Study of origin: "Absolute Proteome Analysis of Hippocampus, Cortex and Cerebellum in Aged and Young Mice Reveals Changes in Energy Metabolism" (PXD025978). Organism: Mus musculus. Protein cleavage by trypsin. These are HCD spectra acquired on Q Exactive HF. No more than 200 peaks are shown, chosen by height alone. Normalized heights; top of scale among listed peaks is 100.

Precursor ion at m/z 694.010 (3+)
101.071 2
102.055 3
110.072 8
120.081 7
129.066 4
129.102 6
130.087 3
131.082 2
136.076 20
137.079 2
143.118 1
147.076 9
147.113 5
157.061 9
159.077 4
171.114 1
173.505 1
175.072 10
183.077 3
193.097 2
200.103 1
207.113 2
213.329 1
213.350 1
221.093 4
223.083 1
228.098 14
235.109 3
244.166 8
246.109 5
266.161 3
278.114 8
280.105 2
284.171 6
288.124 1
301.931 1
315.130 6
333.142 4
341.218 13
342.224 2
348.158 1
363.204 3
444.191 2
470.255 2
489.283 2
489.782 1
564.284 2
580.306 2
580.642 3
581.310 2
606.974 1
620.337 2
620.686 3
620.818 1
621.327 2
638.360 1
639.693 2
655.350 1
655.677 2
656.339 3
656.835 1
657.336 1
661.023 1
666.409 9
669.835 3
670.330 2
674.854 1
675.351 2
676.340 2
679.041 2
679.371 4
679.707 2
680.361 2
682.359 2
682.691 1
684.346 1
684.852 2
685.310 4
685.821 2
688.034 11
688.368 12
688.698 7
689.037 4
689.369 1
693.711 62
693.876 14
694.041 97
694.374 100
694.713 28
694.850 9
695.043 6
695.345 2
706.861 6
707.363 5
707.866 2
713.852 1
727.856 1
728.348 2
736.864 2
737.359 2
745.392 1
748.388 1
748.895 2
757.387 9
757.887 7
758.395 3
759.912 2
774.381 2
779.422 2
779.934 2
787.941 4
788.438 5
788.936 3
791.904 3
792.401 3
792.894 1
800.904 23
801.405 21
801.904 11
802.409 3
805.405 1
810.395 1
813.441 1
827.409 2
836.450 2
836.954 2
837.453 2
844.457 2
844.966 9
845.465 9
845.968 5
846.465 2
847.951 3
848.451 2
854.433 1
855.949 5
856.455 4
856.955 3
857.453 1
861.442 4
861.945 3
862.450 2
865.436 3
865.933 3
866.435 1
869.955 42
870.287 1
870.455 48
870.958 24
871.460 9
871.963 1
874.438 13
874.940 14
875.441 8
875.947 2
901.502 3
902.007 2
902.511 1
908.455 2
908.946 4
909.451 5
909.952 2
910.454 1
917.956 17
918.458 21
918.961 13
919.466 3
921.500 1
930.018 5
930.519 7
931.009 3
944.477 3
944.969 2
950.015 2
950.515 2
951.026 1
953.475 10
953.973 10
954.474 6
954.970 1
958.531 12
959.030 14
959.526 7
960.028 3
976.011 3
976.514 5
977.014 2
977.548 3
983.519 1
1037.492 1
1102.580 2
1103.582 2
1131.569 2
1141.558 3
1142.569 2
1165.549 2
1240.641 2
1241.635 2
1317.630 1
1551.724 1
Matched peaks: 147.113 y1+; 284.171 y2+; 470.255 y3+; 827.409 y6+; 1141.558 y9+; 1240.641 y10+; 620.818 y10++; 656.339 y11++; 706.861 y12++; 757.387 y13++; 800.904 y14++; 874.438 y15++; 917.956 y16++; 953.475 y17++; 175.072 b2+; 246.109 b3+; 333.142 b4+; 737.359 b15++; 129.102 y1-H2O+; 130.087 y1-NH3+; 266.161 y2-H2O+; 1037.492 y8-NH3+; 748.388 y13-H2O++; 791.904 y14-H2O++; 865.436 y15-H2O++; 908.946 y16-H2O++; 944.477 y17-H2O++; 157.061 b2-H2O+; 228.098 b3-H2O+; 315.130 b4-H2O+; 728.348 b15-H2O++; 147.076 a2+; 131.082 int(SA-CO); 143.118 int(AV-CO); 159.077 int(SA); 171.114 int(AV); 193.097 int(YG-CO); 207.113 int(SF-CO); 221.093 int(YG); 235.109 int(SF); 110.072 immonium H; 120.081 immonium F; 136.076 immonium Y; 137.079 immonium Y M+1; 656.835 y11++ M+1; 657.336 y11++ M+2; 707.363 y12++ M+1; 707.866 y12++ M+2; 748.895 y13-H2O++ M+1; 757.887 y13++ M+1; 758.395 y13++ M+2; 792.401 y14-H2O++ M+1; 801.405 y14++ M+1; 801.904 y14++ M+2; 802.409 y14++ M+3; 865.933 y15-H2O++ M+1; 866.435 y15-H2O++ M+2; 874.940 y15++ M+1; 875.441 y15++ M+2; 875.947 y15++ M+3; 909.451 y16-H2O++ M+1; 909.952 y16-H2O++ M+2; 910.454 y16-H2O++ M+3; 918.458 y16++ M+1; 918.961 y16++ M+2; 919.466 y16++ M+3; 953.973 y17++ M+1; 954.474 y17++ M+2; 954.970 y17++ M+3; 1142.569 y9+ M+1; 1241.635 y10+ M+1
Proposed peptide: SSASFSTTAVSARYGHWHK - 0.90
Modified residues: none
Molecular formula: C92H134N28O28
Theoretical neutral mass: 2078.9922 Da
Explained intensity: 34%
Protein's organism: Mus musculus
Neutral mass: 2079.008 Da
Stretches of unproven order: S11-R13, Y14-G15